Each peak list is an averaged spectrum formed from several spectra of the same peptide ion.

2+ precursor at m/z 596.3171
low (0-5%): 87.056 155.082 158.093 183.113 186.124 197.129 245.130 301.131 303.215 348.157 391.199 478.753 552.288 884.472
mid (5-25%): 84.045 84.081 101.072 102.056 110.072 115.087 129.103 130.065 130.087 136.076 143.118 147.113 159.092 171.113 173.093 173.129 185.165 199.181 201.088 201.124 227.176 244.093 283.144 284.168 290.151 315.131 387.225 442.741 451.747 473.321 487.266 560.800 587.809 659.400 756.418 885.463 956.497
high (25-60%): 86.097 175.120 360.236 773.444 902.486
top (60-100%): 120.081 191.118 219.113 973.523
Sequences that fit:
  AFAENWLGKR 99%
Modifications: none | Molecular formula: C55H82N16O14 | Calculated monoisotopic mass: 1190.6196 Da | Share of listed intensity explained: 80% | Organism: Escherichia coli | Stretches of unproven order: none
What each peak is: 84.045 (E-H2O immonium) | 84.081 (K-NH3 immonium) | 86.097 (L/I immonium) | 87.056 (N immonium) | 102.056 (E immonium) | 120.081 (F immonium) | 143.118 (internal LG-CO) | 158.093 (y1-NH3) | 159.092 (W immonium) | 171.113 (internal LG) | 173.093 (internal AE-CO) | 175.120 (y1) | 186.124 (internal GK) | 191.118 (a2) | 201.088 (internal AE) | 219.113 (b2) | 244.093 (internal EN) | 290.151 (b3) | 301.131 (internal NW) | 303.215 (y2) | 315.131 (internal AEN) | 348.157 (internal FAE) | 360.236 (y3) | 387.225 (y6++) | 442.741 (y7-H2O++) | 451.747 (y7++) | 473.321 (y4) | 478.753 (y8-NH3++) | 487.266 (y8++) | 552.288 (y9-NH3++) | 560.800 (y9++) | 587.809 (precursor-NH3++) | 659.400 (y5) | 756.418 (y6-NH3) | 773.444 (y6) | 884.472 (y7-H2O) | 885.463 (y7-NH3) | 902.486 (y7) | 956.497 (y8-NH3) | 973.523 (y8)

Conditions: Sampled organism(s): Escherichia coli. Dissociation method: HCD.